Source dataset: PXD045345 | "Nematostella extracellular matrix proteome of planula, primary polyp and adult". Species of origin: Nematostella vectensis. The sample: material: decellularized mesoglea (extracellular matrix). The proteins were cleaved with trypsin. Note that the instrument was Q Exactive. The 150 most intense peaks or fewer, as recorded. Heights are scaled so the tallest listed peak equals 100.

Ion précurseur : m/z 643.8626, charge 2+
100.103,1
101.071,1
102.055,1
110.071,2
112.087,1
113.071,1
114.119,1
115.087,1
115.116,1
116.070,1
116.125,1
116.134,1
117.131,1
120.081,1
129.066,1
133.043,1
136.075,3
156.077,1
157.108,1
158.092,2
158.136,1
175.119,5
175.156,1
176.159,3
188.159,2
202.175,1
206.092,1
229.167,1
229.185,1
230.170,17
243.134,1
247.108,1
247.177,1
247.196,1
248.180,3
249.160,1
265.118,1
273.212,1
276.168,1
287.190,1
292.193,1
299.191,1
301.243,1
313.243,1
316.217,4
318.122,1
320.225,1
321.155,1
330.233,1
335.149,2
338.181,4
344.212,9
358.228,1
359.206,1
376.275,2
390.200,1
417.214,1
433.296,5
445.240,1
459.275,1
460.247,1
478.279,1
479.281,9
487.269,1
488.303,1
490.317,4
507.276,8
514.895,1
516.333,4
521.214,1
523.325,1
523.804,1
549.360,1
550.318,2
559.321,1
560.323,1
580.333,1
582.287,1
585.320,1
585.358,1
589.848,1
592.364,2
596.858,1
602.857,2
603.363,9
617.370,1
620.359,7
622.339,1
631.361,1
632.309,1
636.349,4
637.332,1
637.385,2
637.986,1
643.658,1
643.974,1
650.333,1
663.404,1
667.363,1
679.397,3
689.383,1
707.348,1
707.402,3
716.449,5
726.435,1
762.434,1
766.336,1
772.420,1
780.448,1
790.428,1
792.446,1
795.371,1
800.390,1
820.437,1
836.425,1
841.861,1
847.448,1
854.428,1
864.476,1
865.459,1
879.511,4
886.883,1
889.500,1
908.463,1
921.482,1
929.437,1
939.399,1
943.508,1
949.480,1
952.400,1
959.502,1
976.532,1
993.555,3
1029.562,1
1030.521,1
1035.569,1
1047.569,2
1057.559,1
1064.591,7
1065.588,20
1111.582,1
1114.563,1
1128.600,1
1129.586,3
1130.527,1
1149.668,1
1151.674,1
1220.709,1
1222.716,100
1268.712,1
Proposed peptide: [TMT6plex]-NYLSM[Oxidation]GK[TMT6plex]
Probability: 99%
PTMs: a TMT 6/10/11-plex tag on the N-terminus, oxidation on M5 and a TMT 6/10/11-plex tag on K7
Molecular formula: C51[13C]8H97N11[15N]2O16S
Calculated mass: 1285.7106 Da
Error: +0.0 ppm
Explained intensity: 29%
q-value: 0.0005
Taxon: Nematostella vectensis
Observed mass: 1285.711 Da
Order not shown by the fragments: none
Peaks accounted for:
230.17 whole tag
603.36 y4-CH4SO
344.21 b1
479.28 a2
507.28 b2
620.36 b3
433.30 y2
716.45 y5-CH4SO
879.51 y6-CH4SO
316.22 a1
516.33 y3-CH4SO
136.08 imm(Y)
376.28 y1
592.36 a3
790.43 b5-CH4SO
667.36 y4
780.45 y5
847.45 b6-CH4SO
943.51 y6
580.33 y3
650.33 y4-NH3
689.38 b4-H2O
854.43 b5
762.43 y5-H2O